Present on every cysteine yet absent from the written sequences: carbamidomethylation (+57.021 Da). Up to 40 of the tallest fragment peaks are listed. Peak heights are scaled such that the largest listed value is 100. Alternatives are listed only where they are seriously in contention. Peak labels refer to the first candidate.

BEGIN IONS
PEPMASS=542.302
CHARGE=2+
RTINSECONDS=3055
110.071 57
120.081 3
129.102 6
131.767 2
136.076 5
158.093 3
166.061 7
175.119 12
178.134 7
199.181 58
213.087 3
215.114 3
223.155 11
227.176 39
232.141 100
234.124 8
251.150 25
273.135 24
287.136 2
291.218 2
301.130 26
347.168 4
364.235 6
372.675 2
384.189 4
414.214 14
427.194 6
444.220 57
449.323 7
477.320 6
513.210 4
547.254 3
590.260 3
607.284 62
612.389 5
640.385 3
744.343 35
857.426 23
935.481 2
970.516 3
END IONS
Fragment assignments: y1 (175.119), y2 (232.141), y3 (347.168), y4 (444.220), y5 (607.284), y6 (744.343), y6++ (372.675), y7 (857.426), y8 (970.516), b2 (227.176), b4 (477.320), b5 (640.385), y1-NH3 (158.093), y2-NH3 (215.114), y4-NH3 (427.194), y5-NH3 (590.260), a2 (199.181), a4 (449.323), a5 (612.389), internal PD (213.087), internal LH-CO (223.155), internal LH (251.150), internal HY-CO (273.135), internal HY (301.130), internal LLH (364.235), internal LHY (414.214), internal HYPD (513.210), imm H (110.071), imm Y (136.076)
Leading candidate: LLLHYPDGR
ID confidence: 0.99
Modified residues: none
Monoisotopic mass: 1082.5873 Da
Matched intensity: 93%
Bonds covered: 8 of 8
Observed mass: 1082.589 Da
Order not fixed by the main ion series: none

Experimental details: The origin of the sample is Homo sapiens. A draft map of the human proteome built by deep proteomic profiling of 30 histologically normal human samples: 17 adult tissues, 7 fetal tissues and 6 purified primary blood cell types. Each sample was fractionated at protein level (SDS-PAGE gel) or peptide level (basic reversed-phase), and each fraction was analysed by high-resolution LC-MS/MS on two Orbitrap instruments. The sample: clinical group: histologically normal; time: adult; material: heart; extract: basic reversed-phase peptide fractionation; method: basic reversed-phase fractionation, LTQ Orbitrap Elite; fraction: 16. Tandem mass spectra were obtained by HCD.